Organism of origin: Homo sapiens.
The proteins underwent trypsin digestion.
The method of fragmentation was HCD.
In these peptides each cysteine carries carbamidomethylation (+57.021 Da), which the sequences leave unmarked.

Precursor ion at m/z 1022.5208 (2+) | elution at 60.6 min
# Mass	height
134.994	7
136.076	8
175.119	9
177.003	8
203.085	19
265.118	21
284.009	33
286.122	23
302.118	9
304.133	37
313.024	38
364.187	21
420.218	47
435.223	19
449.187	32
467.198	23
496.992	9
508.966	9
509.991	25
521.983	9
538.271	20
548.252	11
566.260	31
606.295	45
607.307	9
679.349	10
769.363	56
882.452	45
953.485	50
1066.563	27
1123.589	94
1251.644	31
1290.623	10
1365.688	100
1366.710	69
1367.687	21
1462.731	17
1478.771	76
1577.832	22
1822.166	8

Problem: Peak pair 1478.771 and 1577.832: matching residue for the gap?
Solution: The residue mass of valine (V) is 99.068, which matches the gap of 99.061.

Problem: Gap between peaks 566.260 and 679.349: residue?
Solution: Subtraction gives 113.089, which matches the residue mass of leucine or isoleucine (L/I) (113.084).

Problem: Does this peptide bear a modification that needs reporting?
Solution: No, none.

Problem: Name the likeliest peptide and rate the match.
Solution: AMTYVINQGLALYWGTSR
Certainty: very high

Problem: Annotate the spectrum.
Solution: {"175.119": "y1", "420.218": "y4", "606.295": "y5", "769.363": "y6", "882.452": "y7", "953.485": "y8", "1066.563": "y9", "1123.589": "y10", "1251.644": "y11", "1365.688": "y12", "1478.771": "y13", "1577.832": "y14", "203.085": "b2", "304.133": "b3", "467.198": "b4", "566.260": "b5", "679.349": "b6", "286.122": "b3-H2O", "449.187": "b4-H2O", "548.252": "b5-H2O", "538.271": "a5", "265.118": "internal TY", "364.187": "internal TYV", "136.076": "imm(Y)"}